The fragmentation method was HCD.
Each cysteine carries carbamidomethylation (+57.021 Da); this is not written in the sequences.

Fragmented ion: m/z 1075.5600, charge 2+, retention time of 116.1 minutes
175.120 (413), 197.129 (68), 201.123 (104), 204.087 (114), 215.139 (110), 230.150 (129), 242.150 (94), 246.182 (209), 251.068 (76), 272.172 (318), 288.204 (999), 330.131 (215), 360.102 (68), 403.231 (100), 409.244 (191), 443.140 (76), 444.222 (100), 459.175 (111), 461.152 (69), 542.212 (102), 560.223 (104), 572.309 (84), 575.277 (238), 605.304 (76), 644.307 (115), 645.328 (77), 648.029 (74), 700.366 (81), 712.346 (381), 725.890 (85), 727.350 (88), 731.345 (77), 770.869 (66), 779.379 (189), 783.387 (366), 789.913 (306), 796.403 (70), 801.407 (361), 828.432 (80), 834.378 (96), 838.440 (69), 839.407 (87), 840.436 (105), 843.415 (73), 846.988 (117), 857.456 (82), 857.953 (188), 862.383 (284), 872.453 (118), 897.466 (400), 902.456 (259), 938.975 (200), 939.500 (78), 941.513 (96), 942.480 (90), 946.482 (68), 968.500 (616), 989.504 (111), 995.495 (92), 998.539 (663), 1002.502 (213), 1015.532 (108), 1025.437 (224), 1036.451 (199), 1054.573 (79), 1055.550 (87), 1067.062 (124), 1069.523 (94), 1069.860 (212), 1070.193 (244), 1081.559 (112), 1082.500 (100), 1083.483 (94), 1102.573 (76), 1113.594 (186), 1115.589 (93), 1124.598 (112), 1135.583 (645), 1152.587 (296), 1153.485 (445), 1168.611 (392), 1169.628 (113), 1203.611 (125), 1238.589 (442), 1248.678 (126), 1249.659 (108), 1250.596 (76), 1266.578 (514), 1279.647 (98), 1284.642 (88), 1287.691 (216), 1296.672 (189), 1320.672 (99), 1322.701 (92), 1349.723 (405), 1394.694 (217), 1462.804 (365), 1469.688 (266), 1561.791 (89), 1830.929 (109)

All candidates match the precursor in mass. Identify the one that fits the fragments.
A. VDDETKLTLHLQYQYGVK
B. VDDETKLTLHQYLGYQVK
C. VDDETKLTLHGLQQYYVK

C.

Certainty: 0.99
Marked peaks: y2+ = 246.182, y3+ = 409.244, y4+ = 572.309, y5+ = 700.366, y6+ = 828.432, y7+ = 941.513, y8+ = 998.539, y9+ = 1135.583, y10+ = 1248.678, y11+ = 1349.723, y12+ = 1462.804, y16++ = 968.500, b3+ = 330.131, b4+ = 459.175, b5+ = 560.223, b7+ = 801.407, b8+ = 902.456, b9+ = 1015.532, b10+ = 1152.587, b11++ = 605.304, b12+ = 1322.701, b13++ = 725.890, b14++ = 789.913, b17++ = 1002.502, b5-H2O+ = 542.212, b7-H2O+ = 783.387, b14-NH3+ = 1561.791, a10+ = 1124.598, precursor-NH3++ = 1067.062, DDE internal = 360.102, DDET internal = 461.152